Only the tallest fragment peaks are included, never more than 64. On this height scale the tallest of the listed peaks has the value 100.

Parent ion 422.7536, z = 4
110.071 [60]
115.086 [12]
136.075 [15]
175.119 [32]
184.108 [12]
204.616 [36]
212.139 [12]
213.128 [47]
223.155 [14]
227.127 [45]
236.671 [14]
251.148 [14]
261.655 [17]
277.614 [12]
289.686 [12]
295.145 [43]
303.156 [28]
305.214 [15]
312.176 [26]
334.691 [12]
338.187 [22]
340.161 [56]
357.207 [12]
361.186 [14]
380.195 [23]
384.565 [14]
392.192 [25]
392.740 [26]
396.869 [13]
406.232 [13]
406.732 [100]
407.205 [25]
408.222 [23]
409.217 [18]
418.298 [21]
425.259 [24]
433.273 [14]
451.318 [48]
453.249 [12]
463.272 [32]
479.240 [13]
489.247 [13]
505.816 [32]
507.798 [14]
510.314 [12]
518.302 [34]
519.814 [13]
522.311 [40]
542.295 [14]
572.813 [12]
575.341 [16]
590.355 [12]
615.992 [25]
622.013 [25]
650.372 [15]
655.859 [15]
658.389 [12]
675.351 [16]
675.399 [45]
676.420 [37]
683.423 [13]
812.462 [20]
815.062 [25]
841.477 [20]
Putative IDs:
* (tmtpro)-QIEHLIQPLHR: 99%
Mods: a TMTpro tag on the N-terminus; Chemical formula: C70[13C]7H127N21[15N]2O19; Calculated mass: 1686.9854 Da; Matched intensity: 32%; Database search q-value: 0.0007; Protein: Nesprin-1 (SYNE1, Q8NF91); Protein positions: 364-374; Observed mass: 1686.985 Da
Interpreted peaks:
Imm-H	110.071
y1	175.119
cleaved tag	305.214
y2	312.176
int IEH	380.195
b4²⁺	406.732
y3	425.259
b1	433.273
b5²⁺	463.272
b6²⁺	519.814
y4	522.311
b7-NH3²⁺	575.341
y5	650.372
b3	675.399
b4	812.462

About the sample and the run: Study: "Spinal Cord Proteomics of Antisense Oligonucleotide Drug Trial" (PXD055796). Species sampled: Homo sapiens. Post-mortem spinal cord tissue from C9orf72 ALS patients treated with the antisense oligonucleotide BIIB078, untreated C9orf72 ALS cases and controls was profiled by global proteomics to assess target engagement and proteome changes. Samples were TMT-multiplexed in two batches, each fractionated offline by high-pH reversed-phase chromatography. The sample: run type: fraction series; material: spinal cord tissue; extract: high-pH reversed-phase peptide fraction; fraction: 06. Proteolysis was carried out with trypsin. Acquired on Orbitrap Astral with HCD.